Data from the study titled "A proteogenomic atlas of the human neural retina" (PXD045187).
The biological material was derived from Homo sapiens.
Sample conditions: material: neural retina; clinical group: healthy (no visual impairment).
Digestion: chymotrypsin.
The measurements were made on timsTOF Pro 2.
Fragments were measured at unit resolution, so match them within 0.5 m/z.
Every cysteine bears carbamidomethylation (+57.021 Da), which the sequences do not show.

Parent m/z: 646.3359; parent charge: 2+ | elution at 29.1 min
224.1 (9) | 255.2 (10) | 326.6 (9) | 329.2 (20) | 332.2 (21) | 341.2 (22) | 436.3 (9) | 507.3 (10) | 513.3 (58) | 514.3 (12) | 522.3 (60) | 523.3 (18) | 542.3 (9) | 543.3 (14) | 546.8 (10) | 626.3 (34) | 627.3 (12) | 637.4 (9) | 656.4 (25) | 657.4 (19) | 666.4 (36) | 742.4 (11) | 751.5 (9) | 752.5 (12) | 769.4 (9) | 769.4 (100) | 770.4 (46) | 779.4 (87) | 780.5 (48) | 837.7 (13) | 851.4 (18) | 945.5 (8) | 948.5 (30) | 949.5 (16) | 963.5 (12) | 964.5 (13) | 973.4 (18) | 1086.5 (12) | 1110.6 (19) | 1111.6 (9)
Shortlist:
- GKSAPPQLPSFY | 99%
Calculated monoisotopic mass: 1290.6608 Da; Share of listed intensity explained: 49%; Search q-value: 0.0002; From protein: ATP-dependent RNA helicase DDX42 (DDX42, Q86XP3); Taxon: Homo sapiens; Observed mass: 1290.657 Da; Residues the ladder does not order: G1-A4, P6-Q7, P9-S10
Fragment assignments: 329.2 y2 +FY, 513.3 y4 +PS, 626.3 y5 +L, 851.4 y7 +PQ, 948.5 y8 +P, 666.4 b7, 779.4 b8 +L, 963.5 b10 +PS, 1110.6 b11 +F, 255.2 b3-H2O, 945.5 b10-H2O, 751.5 a8, 637.4 p-H2O²⁺, 514.3 y4 iso1, 627.3 y5 iso1, 780.5 b8 iso1, 949.5 y8 iso1, 1111.6 b11 iso1